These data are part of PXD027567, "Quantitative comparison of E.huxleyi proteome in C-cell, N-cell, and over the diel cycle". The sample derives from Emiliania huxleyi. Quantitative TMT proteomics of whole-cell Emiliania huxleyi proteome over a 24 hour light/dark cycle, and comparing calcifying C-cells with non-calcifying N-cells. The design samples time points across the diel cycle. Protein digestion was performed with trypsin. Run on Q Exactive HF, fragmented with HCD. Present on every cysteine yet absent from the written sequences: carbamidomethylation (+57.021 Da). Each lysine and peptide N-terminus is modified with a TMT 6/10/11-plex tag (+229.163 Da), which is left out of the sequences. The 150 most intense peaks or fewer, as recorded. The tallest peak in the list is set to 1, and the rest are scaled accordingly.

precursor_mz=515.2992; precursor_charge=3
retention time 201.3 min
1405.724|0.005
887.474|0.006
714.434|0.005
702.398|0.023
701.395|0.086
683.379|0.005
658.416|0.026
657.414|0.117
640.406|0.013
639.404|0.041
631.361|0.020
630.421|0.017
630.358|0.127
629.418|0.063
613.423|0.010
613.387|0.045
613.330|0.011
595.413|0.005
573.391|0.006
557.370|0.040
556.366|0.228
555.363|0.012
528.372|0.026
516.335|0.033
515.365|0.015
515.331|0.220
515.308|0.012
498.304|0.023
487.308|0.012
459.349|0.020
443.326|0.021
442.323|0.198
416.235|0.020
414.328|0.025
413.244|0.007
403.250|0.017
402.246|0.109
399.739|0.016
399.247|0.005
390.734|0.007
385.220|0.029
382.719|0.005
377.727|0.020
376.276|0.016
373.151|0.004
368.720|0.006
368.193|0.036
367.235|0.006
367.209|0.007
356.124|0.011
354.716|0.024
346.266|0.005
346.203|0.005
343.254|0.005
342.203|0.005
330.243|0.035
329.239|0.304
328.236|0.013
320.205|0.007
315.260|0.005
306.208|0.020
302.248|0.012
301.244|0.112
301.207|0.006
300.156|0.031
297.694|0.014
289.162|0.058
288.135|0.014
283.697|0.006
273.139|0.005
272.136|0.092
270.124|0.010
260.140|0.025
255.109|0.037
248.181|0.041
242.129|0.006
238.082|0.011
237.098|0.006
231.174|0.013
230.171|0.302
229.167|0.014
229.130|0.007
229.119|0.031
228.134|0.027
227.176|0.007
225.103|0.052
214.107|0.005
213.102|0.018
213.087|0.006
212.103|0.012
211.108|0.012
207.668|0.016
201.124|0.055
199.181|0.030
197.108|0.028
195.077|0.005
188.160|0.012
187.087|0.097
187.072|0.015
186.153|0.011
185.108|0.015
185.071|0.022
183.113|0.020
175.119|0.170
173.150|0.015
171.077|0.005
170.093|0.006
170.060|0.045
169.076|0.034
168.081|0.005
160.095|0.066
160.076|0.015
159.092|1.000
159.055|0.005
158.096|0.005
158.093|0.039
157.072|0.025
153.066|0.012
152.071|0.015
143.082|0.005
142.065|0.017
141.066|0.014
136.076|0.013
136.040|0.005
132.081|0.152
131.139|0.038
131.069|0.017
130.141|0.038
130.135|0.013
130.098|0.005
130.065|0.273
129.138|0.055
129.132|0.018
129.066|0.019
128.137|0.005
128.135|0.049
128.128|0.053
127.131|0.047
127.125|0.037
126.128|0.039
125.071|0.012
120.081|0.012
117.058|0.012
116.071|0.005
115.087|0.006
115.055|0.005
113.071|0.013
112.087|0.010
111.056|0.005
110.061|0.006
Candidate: VINTWADILNR
Chance of being right: 99%
Molecular formula: C67[13C]4H115N18[15N]O19
Matched intensity: 69%
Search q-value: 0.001
Protein's organism: Emiliania huxleyi
Neutral mass: 1542.876 Da
Ions assigned: 175.119 is y1; 289.162 is y2; 402.246 is y3; 630.358 is y5; 701.395 is y6; 887.474 is y7; 368.193 is y9³⁺; 329.239 is b1; 442.323 is b2; 556.366 is b3; 657.414 is b4; 158.093 is y1-NH3; 272.136 is y2-NH3; 385.220 is y3-NH3; 498.304 is y4-NH3; 613.330 is y5-NH3; 683.379 is y6-H2O; 639.404 is b4-H2O; 301.244 is a1; 414.328 is a2; 528.372 is a3; 629.418 is a4; 187.072 is internal-AD; 199.181 is internal-IL-CO; 201.124 is internal-DI-CO; 227.176 is internal-IL; 228.134 is internal-IN; 229.119 is internal-DI; 260.140 is internal-TW-CO; 270.124 is internal-TW-H2O; 288.135 is internal-TW; 300.156 is internal-ADI; 342.203 is internal-DIL; 373.151 is internal-WAD; 112.087 is imm(R-NH3); 159.092 is imm(W); 230.171 is cleaved tag; 126.128 is tag reporter; 127.125 is tag reporter; 127.131 is tag reporter; 128.128 is tag reporter; 128.135 is tag reporter; 128.137 is tag reporter; 129.132 is tag reporter; 129.138 is tag reporter; 130.135 is tag reporter; 130.141 is tag reporter; 131.139 is tag reporter; 160.095 is imm(W)+i; 231.174 is cleaved tag+i; 273.139 is y2-NH3+i; 302.248 is a1+i; 330.243 is b1+i; 403.250 is y3+i; 443.326 is b2+i; 557.370 is b3+i; 630.421 is a4+i; 631.361 is y5+i; 640.406 is b4-H2O+i; 658.416 is b4+i; 702.398 is y6+i